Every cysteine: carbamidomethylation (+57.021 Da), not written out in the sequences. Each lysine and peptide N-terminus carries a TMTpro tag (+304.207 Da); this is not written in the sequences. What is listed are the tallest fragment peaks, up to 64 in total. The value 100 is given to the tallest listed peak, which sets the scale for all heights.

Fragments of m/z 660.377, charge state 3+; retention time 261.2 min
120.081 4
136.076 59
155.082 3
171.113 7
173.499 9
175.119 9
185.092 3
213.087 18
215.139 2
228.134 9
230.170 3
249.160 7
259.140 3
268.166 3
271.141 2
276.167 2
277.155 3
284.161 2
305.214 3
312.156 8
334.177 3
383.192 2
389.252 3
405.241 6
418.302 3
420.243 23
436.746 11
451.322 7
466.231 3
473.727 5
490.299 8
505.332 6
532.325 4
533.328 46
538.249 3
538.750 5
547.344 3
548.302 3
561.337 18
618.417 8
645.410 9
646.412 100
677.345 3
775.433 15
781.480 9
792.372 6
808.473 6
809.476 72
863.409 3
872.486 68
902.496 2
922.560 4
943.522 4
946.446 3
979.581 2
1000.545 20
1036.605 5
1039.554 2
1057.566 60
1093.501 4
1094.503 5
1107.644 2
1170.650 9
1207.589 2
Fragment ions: y1 at 175.119, y2 at 276.167, y3 at 389.252, y4 at 490.299, y5 at 561.337, y7 at 775.433, y8 at 872.486, y8^2 at 436.746, y9 at 943.522, y10 at 1000.545, y11 at 1057.566, y12 at 1170.650, b1 at 420.243, b2 at 533.328, b3 at 646.412, b4 at 809.476, b5 at 922.560, b6 at 979.581, b7 at 1036.605, b8 at 1107.644, y2-NH3 at 259.140, y11-H2O at 1039.554, a2 at 505.332, a3 at 618.417, a4 at 781.480, internal IG at 171.113, internal PD-CO at 185.092, internal PD at 213.087, internal TL at 215.139, internal IGG at 228.134, internal IY-CO at 249.160, internal IY at 277.155, internal PDV at 312.156, internal YIG at 334.177, internal APDV at 383.192, Imm-Y at 136.076, intact tag at 305.214
Candidate: DIIYIGGAPDVATLTR
Confidence in the match: near certain, 99%
Calculated mass: 1978.1060 Da
Intensity explained: 85%
Backbone bonds with an ion: 14 of 15
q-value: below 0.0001
Source protein: Basement membrane-specific heparan sulfate proteoglycan core protein (Hspg2, Q05793)
Protein's organism: Mus musculus
Observed mass: 1978.109 Da

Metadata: Source organism: Mus musculus. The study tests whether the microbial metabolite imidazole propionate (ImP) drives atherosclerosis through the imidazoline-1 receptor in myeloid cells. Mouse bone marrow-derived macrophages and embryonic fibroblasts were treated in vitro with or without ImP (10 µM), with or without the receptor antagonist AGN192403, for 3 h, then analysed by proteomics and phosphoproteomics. The proteins had been digested by trypsin. Precursors were fragmented using HCD; instrument: Orbitrap Fusion.